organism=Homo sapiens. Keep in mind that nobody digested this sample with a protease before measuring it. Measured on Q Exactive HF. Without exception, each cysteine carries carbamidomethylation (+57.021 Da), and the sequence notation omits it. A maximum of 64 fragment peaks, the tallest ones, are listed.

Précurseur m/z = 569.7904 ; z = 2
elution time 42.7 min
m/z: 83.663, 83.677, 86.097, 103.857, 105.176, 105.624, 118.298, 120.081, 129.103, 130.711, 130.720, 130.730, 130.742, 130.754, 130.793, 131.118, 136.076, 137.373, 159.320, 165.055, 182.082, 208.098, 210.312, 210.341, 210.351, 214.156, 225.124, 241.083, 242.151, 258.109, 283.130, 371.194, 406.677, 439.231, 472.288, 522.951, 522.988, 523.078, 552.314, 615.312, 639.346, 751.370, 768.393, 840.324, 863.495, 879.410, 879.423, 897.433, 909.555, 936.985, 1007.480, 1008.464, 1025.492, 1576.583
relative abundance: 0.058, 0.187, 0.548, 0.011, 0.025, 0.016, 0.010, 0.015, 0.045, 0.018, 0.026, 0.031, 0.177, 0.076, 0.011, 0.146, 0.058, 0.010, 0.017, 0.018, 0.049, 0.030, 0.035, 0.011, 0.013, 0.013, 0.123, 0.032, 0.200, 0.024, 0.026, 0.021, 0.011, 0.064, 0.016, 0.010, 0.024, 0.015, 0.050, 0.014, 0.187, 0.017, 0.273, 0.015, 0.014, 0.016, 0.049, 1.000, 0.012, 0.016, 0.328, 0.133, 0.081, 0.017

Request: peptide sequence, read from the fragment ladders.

The neutral mass calculated from the precursor m/z 569.7904 and charge 2+ is 1137.566 Da.

y ladder as read from the C-terminus, with water plus a proton (19.018) as the base:
y1 182.082: +163.064 = Y
y2 283.130: +101.048 = T
y3 439.231: +156.101 = R
y4 552.314: +113.083 = L/I
y5 639.346: +87.032 = S
y6 768.393: +129.047 = E
y7 897.433: +129.040 = E
y8 1025.492: +128.059 = Q
What is left from the last y ion to MH+: 113.08 = L/I

The b ladder begins at 1.007 (a proton) and is read from the N-terminus:
b2 242.151: +241.144 = maybe L/I + Q; order not shown
b3 371.194: +129.043 = E

Assigned peptide IQEESLRTY, theoretical mass 1137.567 Da. Note that the steps do not separate L from I.

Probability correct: 99%
Fragment assignments:
m/z 86.097: imm(L/I)
m/z 136.076: imm(Y)
m/z 182.082: y1
m/z 214.156: a2
m/z 225.124: b2-NH3
m/z 242.151: b2
m/z 258.109: int QE
m/z 283.130: y2
m/z 371.194: b3
m/z 439.231: y3
m/z 552.314: y4
m/z 639.346: y5
m/z 751.370: y6-NH3
m/z 768.393: y6
m/z 879.423: y7-H2O
m/z 897.433: y7
m/z 1007.480: y8-H2O
m/z 1008.464: y8-NH3
m/z 1025.492: y8